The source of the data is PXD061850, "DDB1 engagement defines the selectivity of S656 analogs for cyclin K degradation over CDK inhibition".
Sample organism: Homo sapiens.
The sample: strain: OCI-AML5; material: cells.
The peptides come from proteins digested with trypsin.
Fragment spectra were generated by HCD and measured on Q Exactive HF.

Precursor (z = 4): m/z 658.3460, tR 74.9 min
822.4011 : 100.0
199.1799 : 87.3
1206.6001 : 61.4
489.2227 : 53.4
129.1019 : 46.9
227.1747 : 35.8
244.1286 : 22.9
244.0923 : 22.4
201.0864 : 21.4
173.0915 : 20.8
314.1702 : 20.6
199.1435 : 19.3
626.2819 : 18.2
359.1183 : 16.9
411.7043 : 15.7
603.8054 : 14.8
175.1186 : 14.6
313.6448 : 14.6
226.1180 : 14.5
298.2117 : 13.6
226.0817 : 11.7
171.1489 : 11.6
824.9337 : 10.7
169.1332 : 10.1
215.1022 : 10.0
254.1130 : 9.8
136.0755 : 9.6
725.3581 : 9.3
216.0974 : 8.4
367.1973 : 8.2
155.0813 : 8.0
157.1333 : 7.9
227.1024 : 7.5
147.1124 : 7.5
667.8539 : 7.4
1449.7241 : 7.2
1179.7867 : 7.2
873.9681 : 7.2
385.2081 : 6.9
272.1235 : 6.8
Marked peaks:
ion	m/z
y1 +R	175.1186
y4 +PC(cam)G	489.2227
y5 +H	626.2819
y5^2+	313.6448
y7 +PV	822.4011
y7^2+	411.7043
y11	1206.6001
y11^2+	603.8054
y12^2+ +K	667.8539
y13 +D	1449.7241
y16^2+ +VVV	873.9681
b2 +LL	227.1747
b3 +A	298.2117
a2	199.1799
int(VV-CO)	171.1489
int(AE-CO)	173.0915
int(VV)	199.1435
int(AE)	201.0864
int(DV)	215.1022
int(EN-CO)	216.0974
int(EN-H2O)	226.0817
int(EN)	244.0923
int(DK)	244.1286
int(PSS-H2O)	254.1130
int(PSS)	272.1235
int(LAE)	314.1702
int(NED)	359.1183
int(PSSI)	385.2081
Suggested sequence: LLAENEDVVVVDKPSSIPVHPC(cam)GR
Conf.: 0.90
Mods: carbamidomethylation on C22 | Theoretical neutral mass: 2629.3534 Da | Precursor error: +0.6 ppm | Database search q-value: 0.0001 | Protein: Pseudouridylate synthase RPUSD2 (RPUSD2, Q8IZ73) | Location: 225-248